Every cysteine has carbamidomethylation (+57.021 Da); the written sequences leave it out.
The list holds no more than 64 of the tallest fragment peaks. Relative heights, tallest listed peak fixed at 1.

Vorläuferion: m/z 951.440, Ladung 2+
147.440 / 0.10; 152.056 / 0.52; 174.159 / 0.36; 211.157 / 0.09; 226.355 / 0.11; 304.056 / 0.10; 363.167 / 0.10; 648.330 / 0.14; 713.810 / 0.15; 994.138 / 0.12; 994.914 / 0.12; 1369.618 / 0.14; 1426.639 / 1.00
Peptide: FSAGIGPCTTFDSEGVTR (confidence 0.60) / something unlisted (confidence 0.40)
Annotation: 363.167 = b4 | 648.330 = y6 | 713.810 = y13++ | 1369.618 = y12 | 1426.639 = y13

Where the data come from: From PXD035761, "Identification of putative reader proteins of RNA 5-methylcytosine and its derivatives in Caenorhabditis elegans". The sample analysed here came from Caenorhabditis elegans. Sample conditions: material: whole worm lysate, RNA bait pulldown; time: gravid adult; medium: NGM plates with E. coli HB101. Digestion enzyme: trypsin. Instrument: Q Exactive. These are deconvoluted peaks, so an ion of higher charge, the precursor included, can appear at its 1+ m/z.